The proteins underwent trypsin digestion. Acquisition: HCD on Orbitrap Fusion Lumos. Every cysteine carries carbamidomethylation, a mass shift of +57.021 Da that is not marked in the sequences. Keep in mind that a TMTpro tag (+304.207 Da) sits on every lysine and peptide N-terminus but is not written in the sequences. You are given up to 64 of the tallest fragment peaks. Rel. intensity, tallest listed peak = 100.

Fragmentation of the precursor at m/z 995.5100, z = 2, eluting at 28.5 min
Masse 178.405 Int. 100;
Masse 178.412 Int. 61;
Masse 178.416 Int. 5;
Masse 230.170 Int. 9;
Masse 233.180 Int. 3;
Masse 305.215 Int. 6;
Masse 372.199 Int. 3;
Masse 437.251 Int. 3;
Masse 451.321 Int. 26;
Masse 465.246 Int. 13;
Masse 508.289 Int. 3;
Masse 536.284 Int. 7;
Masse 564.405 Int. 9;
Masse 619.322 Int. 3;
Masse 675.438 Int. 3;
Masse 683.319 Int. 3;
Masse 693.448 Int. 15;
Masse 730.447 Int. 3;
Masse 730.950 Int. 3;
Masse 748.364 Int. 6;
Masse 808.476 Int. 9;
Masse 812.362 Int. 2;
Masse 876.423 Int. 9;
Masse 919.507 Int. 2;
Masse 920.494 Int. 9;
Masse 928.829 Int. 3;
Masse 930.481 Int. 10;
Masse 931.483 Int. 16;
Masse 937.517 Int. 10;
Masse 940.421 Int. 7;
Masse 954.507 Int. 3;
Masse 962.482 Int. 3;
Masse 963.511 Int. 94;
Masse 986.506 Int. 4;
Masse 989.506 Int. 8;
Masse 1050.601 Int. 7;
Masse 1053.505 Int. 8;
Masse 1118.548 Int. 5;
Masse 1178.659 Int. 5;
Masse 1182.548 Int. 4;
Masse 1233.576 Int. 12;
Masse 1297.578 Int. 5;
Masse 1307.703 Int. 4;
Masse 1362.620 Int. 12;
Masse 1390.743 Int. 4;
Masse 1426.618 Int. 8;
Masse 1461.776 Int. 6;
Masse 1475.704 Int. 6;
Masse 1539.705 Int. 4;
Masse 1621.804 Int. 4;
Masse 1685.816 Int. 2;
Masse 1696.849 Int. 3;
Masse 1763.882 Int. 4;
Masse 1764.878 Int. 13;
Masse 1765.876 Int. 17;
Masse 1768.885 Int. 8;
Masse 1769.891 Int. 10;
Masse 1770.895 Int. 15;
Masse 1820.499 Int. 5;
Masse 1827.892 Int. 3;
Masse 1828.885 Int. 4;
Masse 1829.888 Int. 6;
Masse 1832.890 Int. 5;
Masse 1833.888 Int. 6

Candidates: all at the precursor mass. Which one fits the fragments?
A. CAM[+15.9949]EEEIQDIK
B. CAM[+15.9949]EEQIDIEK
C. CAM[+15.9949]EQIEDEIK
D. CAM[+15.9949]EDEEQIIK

CAM[+15.9949]EQIEDEIK, listed as C. Matched b and y fragment ions: 10 for A, 12 for B, 18 for C and 10 for D.

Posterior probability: 99%
Marked peaks: y1+ (451.321), y2+ (564.405), y3+ (693.448), y4+ (808.476), y5+ (937.517), y6+ (1050.601), y7+ (1178.659), y8+ (1307.703), b1+ (465.246), b2+ (536.284), b3+ (683.319), b4+ (812.362), b5+ (940.421), b6+ (1053.505), b7+ (1182.548), b8+ (1297.578), b9+ (1426.618), b10+ (1539.705), y3-H2O+ (675.438), y5-H2O+ (919.507), y5-NH3+ (920.494), y9-CH4SO+ (1390.743), y10-CH4SO+ (1461.776), b3-CH4SO+ (619.322), b4-CH4SO+ (748.364), b5-CH4SO+ (876.423), b6-CH4SO+ (989.506), b7-CH4SO+ (1118.548), b8-CH4SO+ (1233.576), b9-CH4SO+ (1362.620), b10-CH4SO+ (1475.704), a1+ (437.251), a2+ (508.289), prec-CH4SO++ (963.511), prec-H2O++ (986.506), tag ion (305.215)